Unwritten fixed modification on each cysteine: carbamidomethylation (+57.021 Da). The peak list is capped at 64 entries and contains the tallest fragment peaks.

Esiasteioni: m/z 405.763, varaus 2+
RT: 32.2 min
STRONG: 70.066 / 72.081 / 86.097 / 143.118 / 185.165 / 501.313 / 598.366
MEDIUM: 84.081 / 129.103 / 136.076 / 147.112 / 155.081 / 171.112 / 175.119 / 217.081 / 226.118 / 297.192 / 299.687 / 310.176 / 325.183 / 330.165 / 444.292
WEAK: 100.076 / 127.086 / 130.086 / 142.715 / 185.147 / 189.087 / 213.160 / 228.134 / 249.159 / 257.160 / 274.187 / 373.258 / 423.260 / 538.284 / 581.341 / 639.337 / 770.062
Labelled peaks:
  175.119 y1
  274.187 y2
  373.258 y3
  444.292 y4
  501.313 y5
  598.366 y6
  299.687 y6(2+)
  213.160 b2
  257.160 y2-NH3
  581.341 y6-NH3
  185.165 a2
  127.086 int(PG-CO)
  143.118 int(AV-CO)
  155.081 int(PG)
  171.112 int(AV)
  226.118 int(PGA)
  228.134 int(GAV)
  70.066 immonium P
  72.081 immonium V
  86.097 immonium L/I
Best match: VLPGAVVR (0.99)
Mods: none | Elemental formula: C37H67N11O9 | Calculated monoisotopic mass: 809.5123 Da | Share of listed intensity explained: 81% | Bonds covered: 6 of 7 | Order not fixed by the main ion series: V1-L2

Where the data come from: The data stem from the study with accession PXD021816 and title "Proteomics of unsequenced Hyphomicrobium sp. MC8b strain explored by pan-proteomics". The sample under study is from Hyphomicrobium sp. MC8b. Recorded for this sample: strain: MC8b; material: cells; medium: mineral minimal medium; time: exponential phase; genome: PRJEB40967. Proteins were proteolysed with trypsin. Recorded on Q Exactive HF.